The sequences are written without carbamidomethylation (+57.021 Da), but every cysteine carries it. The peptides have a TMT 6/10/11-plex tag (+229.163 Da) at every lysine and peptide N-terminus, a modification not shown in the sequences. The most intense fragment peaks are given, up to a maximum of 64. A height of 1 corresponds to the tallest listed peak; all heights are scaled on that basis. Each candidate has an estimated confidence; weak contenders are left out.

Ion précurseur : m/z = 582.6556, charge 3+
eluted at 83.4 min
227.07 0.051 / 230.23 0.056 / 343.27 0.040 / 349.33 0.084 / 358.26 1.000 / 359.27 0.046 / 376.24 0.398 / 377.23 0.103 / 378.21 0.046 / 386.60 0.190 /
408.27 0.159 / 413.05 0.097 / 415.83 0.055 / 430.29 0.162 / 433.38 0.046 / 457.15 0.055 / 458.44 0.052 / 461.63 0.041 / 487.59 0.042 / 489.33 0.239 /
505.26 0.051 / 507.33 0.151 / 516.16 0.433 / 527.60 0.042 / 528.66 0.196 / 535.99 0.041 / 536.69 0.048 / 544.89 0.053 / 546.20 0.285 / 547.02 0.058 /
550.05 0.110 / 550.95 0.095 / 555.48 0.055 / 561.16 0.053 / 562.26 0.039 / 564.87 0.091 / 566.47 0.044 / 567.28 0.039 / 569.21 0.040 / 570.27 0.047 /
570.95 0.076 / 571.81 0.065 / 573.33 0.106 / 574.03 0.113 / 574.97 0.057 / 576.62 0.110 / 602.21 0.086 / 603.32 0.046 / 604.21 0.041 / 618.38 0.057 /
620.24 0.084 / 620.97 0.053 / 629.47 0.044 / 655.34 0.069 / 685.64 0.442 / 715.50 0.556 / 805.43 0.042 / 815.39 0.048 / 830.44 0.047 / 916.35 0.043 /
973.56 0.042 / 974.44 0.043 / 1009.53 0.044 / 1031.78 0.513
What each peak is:
y1 +K: 376.24
y2 +L: 489.33
y3 +E: 618.38
y4 +P: 715.50
y5 +D: 830.44
y5(2+): 415.83
y7(2+) +CT: 546.20
b1 +L: 343.27
b2 +S: 430.29
b4 +PQ: 655.34
b5 +C: 815.39
b5(2+): 408.27
b7(2+) +TD: 516.16
b8(2+) +P: 564.87
b9(2+) +E: 629.47
b10(2+) +L: 685.64
b7-18(2+): 507.33
b9-18(2+): 620.24
y1-18 or y4(2+): 358.26
parent-18(3+): 576.62
y1 isotope: 377.23
Top hit: LSPQCTDPELK
Assignment confidence: 99%
Modified residues: only the fixed ones
Molecular formula: C70[13C]8H130N16[15N]2O24S
Precursor mass error: +0.8 ppm
Intensity explained: 59%
Protein match: Uncharacterized protein (PAPYR_1766, A0ABQ8UR90)
Position in protein: 845-855
Residues the ladder does not order: P3-Q4

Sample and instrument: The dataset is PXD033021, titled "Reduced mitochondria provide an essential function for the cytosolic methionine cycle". The origin of the sample is Paratrimastix pyriformis. The sample: material: cells; tmt channels: differential centrifugation subcellular fractions (LOPIT). Proteins were subjected to digestion with trypsin. Note that the data were acquired on Orbitrap Fusion with CID fragmentation. Expect fragment mass errors of up to 0.5 m/z.